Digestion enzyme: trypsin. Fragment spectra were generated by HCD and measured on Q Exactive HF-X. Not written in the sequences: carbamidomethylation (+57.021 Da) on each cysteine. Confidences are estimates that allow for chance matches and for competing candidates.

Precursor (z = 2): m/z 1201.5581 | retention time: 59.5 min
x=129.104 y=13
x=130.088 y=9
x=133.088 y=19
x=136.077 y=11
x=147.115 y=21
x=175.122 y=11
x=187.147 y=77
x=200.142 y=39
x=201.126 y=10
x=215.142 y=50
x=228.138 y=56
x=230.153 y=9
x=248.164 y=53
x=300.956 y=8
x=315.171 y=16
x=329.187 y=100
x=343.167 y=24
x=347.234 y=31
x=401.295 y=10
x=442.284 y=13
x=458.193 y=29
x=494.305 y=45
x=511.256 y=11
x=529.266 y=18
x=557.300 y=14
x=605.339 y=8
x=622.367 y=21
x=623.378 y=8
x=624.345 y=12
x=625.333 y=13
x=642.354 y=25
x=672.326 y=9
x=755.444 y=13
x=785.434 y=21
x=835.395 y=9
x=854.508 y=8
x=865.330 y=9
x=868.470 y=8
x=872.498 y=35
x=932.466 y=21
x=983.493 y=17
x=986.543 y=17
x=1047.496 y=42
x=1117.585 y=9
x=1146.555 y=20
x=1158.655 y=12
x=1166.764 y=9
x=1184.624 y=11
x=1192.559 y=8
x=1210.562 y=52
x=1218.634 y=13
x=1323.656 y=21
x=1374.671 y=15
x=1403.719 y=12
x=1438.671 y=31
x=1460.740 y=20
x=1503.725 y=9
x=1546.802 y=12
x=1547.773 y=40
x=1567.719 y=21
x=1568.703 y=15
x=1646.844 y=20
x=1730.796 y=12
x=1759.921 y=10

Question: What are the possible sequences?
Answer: TINLDDYEDLYDM(+15.99)YQFVTK
Conf.: near certain, 99%
Other candidates: none

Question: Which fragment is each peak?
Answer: y1-H2O at 129.104 | y1-NH3 at 130.088 | immonium Y at 136.077 | y1 at 147.115 | a2 at 187.147 | int. IN-CO at 200.142 | b2 at 215.142 | int. IN at 228.138 | y2-H2O at 230.153 | y2 at 248.164 | b3 at 329.187 | int. NLD at 343.167 | y3 at 347.234 | int. NLDD at 458.193 | y4 at 494.305 | b5 at 557.300 | y5-NH3 at 605.339 | y5 at 622.367 | b6 at 672.326 | y6 at 785.434 | b7 at 835.395 | y7-CH4SO at 868.470 | y7 at 932.466 | y8-CH4SO at 983.493 | y8 at 1047.496 | y9-CH4SO at 1146.555 | b10 at 1192.559 | y9 at 1210.562 | y10 at 1323.656 | y11-CH4SO at 1374.671 | y11 at 1438.671 | y12-CH4SO at 1503.725 | y12 at 1567.719 | y13 at 1730.796
Likely co-fragmented peptide: SLNVDIIVSGGQTMNPSTADLLR [z=2] - y1 at 175.122 | b2 at 201.126 | b3 at 315.171 | y3 at 401.295 | b5 at 529.266 | b6 at 642.354 | b7 at 755.444 | b8 at 854.508 | y8 at 872.498 | y9 at 986.543 | y10 at 1117.585 | y11 at 1218.634 | y13 at 1403.719 | y14 at 1460.740 | y15 at 1547.773 | y16 at 1646.844 | y17 at 1759.921